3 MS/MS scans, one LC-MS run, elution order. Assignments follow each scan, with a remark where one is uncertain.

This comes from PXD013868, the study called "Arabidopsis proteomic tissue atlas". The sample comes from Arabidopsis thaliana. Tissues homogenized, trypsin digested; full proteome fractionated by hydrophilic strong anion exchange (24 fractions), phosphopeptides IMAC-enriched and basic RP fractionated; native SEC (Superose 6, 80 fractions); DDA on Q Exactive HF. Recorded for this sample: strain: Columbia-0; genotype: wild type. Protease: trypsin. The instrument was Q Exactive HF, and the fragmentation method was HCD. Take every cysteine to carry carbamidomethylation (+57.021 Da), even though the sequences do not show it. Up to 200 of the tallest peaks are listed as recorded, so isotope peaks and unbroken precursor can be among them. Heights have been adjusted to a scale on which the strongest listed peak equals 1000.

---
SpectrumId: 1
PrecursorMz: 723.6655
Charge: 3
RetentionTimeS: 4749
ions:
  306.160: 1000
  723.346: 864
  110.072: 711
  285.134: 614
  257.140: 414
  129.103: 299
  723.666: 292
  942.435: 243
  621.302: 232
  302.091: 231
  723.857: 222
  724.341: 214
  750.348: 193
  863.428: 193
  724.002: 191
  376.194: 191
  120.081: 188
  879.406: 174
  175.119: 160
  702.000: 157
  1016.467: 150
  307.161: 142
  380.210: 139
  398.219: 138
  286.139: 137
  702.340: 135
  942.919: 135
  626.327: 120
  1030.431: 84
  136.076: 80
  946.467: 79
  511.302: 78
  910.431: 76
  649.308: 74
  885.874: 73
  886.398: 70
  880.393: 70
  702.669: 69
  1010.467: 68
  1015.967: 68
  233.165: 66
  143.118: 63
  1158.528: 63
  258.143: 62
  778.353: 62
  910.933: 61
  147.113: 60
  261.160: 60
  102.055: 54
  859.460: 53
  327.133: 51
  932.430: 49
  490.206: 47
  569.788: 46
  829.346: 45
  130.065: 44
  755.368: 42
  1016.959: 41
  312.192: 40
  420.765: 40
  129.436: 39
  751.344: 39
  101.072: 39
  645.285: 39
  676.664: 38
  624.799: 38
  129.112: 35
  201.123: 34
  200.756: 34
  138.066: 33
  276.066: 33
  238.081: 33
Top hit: HFILDECDKM[Oxidation]LESLDMR at M+1 [confident]
Assigned peaks: 102.055 Imm-E, 110.072 Imm-H, 120.081 Imm-F, 129.112 Imm-R, 175.119 y1, 201.123 int(SL), 233.165 int(FI-CO), 257.140 a2, 258.143 a2 iso1, 261.160 int(FI), 276.066 int(CD), 285.134 b2, 286.139 b2 iso1, 306.160 y2, 307.161 y2 iso1, 380.210 b3-H2O, 398.219 b3, 511.302 b4, 569.788 y9 2+, 621.302 y5, 626.327 b5, 702.000 prec-CH4SO 3+, 702.340 prec-CH4SO 3+ iso1, 702.669 prec-CH4SO 3+ iso2, 750.348 y6, 755.368 b6, 829.346 y13 2+, 863.428 y7, 910.431 y15-CH4SO 2+, 910.933 y15-CH4SO 2+ iso1, 942.435 y15 2+, 946.467 y8-CH4SO, 1010.467 y8, 1015.967 y16 2+, 1016.467 y16 2+ iso1, 1030.431 b8, 1158.528 b9

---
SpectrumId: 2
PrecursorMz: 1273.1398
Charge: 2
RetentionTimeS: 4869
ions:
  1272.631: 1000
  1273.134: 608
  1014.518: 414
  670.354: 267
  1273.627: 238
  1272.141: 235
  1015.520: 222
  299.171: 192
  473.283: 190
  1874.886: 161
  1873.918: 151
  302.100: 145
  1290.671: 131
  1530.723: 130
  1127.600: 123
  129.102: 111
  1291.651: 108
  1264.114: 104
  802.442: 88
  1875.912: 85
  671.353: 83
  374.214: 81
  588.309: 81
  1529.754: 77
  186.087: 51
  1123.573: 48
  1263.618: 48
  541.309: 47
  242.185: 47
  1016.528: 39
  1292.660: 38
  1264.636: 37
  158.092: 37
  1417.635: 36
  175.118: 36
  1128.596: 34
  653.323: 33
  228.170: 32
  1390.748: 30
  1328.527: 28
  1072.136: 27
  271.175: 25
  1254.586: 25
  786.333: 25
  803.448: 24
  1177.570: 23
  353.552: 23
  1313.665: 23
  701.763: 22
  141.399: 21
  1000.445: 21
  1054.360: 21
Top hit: NALKNEPEEEVYLPDTIDVAGAR at M+2 [confident]
Source protein: Ras-related protein RABG3c (RABG3C, Q9LW76) | Species: Arabidopsis thaliana
Assigned peaks: 158.092 a2, 175.118 y1, 186.087 b2, 242.185 int(LK), 271.175 a3, 299.171 b3, 374.214 y4, 473.283 y5, 541.309 b5, 588.309 y6, 653.323 b6-NH3, 670.354 b6, 671.353 b6 iso1, 802.442 y8, 803.448 y8 iso1, 1014.518 y10, 1015.520 y10 iso1, 1016.528 y10 iso2, 1127.600 y11, 1128.596 y11 iso1, 1263.618 prec-NH3 2+, 1264.114 prec-NH3 2+ iso1, 1272.141 prec 2+, 1290.671 y12, 1529.754 b13, 1873.918 y17

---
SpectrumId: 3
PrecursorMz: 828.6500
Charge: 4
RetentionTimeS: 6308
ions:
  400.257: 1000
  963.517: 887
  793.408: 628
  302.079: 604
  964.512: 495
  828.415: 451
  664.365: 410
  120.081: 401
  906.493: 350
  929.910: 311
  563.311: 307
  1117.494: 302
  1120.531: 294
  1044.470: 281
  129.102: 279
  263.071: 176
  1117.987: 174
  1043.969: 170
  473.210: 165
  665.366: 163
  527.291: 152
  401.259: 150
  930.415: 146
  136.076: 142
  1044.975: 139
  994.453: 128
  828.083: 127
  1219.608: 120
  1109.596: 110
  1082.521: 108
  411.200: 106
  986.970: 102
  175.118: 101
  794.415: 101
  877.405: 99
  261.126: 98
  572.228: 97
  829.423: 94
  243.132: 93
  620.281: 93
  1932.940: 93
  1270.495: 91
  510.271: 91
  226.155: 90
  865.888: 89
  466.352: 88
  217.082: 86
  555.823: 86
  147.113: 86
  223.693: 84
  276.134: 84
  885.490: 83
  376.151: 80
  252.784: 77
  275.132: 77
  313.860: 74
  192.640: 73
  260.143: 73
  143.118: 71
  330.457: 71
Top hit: M[Oxidation]KNNAIVCNIGHFDN[Deamidated]EIDMLGLETYPGVK at M+2 [unlikely] or M[Oxidation]KNNAIVCN[Deamidated]IGHFDNEIDMLGLETYPGVK at M+2 [unlikely] or M[Oxidation]KNN[Deamidated]AIVCNIGHFDNEIDMLGLETYPGVK at M+2 [unlikely] or M[Oxidation]KN[Deamidated]NAIVCNIGHFDNEIDMLGLETYPGVK at M+2 [unlikely]
Assigned peaks under the best match: 120.081 Imm-F, 129.102 y1-H2O, 136.076 Imm-Y, 147.113 y1, 243.132 int(EI), 276.134 b2, 400.257 y4, 401.259 y4 iso1, 563.311 y5, 664.365 y6, 665.366 y6 iso1, 793.408 y7, 794.415 y7 iso1, 906.493 y8, 963.517 y9, 964.512 y9 iso1, 994.453 b17 2+, 1044.470 b9-NH3, 1117.494 b19 2+, 1117.987 b19 2+ iso1